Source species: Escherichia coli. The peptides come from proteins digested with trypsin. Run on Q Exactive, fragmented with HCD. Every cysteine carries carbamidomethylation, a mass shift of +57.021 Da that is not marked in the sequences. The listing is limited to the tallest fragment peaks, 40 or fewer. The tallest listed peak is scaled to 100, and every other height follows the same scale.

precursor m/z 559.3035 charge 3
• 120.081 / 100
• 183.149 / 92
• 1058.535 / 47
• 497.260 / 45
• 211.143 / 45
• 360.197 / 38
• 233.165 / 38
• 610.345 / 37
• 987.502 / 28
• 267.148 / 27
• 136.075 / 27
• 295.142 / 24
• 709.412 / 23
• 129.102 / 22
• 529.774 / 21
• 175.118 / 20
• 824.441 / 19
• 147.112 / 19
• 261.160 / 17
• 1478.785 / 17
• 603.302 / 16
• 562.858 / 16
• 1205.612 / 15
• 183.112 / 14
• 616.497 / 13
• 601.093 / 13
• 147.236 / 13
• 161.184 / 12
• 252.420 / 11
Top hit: IPLFFAYDVLHGQR [99%]
Formula: C81H118N20O19
Theoretical neutral mass: 1674.8882 Da
Mass error: +0.3 ppm
Bond coverage: 10 of 13
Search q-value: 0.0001
Organism: Escherichia coli
Observed mass: 1674.889 Da
Stretches of unproven order: I1-P2, L3-F4, G12-Q13
Marked peaks:
| m/z | ion |
|---|---|
| 120.081 | imm(F) |
| 136.075 | imm(Y) |
| 175.118 | y1 |
| 183.149 | a2 |
| 211.143 | b2 |
| 233.165 | internal LF-28 |
| 261.160 | internal LF |
| 267.148 | internal FF-28 |
| 295.142 | internal FF |
| 360.197 | y3 |
| 497.260 | y4 |
| 529.774 | y9^2+ |
| 603.302 | y10^2+ |
| 610.345 | y5 |
| 709.412 | y6 |
| 824.441 | y7 |
| 987.502 | y8 |
| 1058.535 | y9 |
| 1205.612 | y10 |